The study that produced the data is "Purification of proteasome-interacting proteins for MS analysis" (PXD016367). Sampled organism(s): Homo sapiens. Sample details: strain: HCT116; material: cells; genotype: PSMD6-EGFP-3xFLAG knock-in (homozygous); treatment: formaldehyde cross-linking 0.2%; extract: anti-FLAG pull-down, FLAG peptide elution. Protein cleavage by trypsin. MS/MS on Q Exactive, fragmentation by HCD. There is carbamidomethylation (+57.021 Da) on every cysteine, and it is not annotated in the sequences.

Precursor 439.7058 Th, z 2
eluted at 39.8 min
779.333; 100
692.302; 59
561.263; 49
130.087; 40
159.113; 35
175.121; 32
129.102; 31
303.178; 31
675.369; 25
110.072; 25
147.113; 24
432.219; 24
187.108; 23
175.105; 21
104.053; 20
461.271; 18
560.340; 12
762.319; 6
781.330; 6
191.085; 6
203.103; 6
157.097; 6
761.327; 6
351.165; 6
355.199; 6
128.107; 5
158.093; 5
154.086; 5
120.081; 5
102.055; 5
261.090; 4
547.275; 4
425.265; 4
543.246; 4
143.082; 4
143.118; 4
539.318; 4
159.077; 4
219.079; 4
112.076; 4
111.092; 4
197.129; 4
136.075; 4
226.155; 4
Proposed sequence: VSMEEQR (99%)
Formula: C34H59N11O14S
Precursor error: +0.8 ppm
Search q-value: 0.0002
Observed mass: 877.397 Da
Fragment ions:
102.055  imm E
104.053  imm M
158.093  y1-NH3
159.113  a2
175.121  y1
187.108  b2
191.085  SM-CO internal
219.079  SM internal
261.090  ME internal
303.178  y2
432.219  y3
543.246  y4-H2O
561.263  y4
692.302  y5
761.327  y6-H2O
762.319  y6-NH3
779.333  y6